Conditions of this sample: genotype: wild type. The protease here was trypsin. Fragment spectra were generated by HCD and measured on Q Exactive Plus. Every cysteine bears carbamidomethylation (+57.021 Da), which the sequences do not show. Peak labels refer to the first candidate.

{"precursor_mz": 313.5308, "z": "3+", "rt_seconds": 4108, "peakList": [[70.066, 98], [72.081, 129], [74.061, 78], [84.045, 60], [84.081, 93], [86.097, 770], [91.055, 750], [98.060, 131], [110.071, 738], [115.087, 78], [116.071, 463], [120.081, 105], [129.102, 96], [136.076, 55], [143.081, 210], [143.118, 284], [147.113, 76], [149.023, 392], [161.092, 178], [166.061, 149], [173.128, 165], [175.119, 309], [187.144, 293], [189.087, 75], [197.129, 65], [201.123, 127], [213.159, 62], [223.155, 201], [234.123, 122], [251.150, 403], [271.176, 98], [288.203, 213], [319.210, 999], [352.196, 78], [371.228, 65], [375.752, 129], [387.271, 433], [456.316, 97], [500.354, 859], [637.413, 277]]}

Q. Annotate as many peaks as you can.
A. 72.081 imm V | 74.061 imm T | 86.097 imm L/I | 110.071 imm H | 161.092 a2 | 175.119 y1 | 189.087 b2 | 271.176 y2-NH3 | 288.203 y2 | 319.210 y5^2 | 375.752 y6^2 | 637.413 y5

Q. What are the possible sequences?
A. STLIVHLR
Estimated confidence: highly likely

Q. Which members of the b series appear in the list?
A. b2.

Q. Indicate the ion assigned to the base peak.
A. m/z 319.210: y5^2, the last 5 residues (IVHLR), charge 2+.